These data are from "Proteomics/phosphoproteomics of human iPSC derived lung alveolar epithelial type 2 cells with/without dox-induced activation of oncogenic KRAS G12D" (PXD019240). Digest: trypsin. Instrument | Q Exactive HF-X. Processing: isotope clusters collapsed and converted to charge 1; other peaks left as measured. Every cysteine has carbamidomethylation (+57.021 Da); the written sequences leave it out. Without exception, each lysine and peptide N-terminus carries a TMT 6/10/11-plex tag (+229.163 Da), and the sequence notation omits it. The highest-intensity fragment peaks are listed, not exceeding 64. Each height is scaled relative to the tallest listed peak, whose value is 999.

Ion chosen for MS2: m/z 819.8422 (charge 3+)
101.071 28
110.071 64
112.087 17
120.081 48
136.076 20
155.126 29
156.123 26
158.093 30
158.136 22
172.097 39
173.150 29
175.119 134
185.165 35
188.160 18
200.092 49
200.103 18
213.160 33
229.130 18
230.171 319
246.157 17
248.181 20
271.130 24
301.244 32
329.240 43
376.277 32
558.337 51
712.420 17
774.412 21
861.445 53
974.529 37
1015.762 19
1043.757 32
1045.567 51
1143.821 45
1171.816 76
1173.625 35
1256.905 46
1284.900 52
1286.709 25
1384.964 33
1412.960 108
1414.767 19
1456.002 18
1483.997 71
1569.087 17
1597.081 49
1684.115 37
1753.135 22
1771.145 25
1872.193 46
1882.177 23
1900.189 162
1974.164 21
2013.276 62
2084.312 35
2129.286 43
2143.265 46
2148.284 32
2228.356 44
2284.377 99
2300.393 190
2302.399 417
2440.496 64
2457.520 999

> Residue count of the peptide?
Its length is 16 residues.

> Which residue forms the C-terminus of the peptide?
R = arginine.

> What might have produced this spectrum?
VKKQLQALSSELAQAR (99%)

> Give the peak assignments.
101.071 immonium Q | 112.087 immonium R-NH3 | 158.093 y1-NH3+ | 175.119 y1+ | 229.130 y2-NH3+ | 230.171 tag ion | 246.157 y2+ | 301.244 a1+ | 329.240 b1+ | 558.337 y5+ | 774.412 y7+ | 861.445 y8+ | 974.529 y9+ | 1015.762 a3+ | 1043.757 b3+ | 1045.567 y10+ | 1143.821 a4+ | 1171.816 b4+ | 1173.625 y11+ | 1256.905 a5+ | 1284.900 b5+ | 1286.709 y12+ | 1384.964 a6+ | 1412.960 b6+ | 1414.767 y13+ | 1456.002 a7+ | 1483.997 b7+ | 1569.087 a8+ | 1597.081 b8+ | 1684.115 b9+ | 1753.135 b10-H2O+ | 1771.145 b10+ | 1872.193 a11+ | 1882.177 b11-H2O+ | 1900.189 b11+ | 2013.276 b12+ | 2084.312 b13+ | 2129.286 y15+ | 2457.520 prec+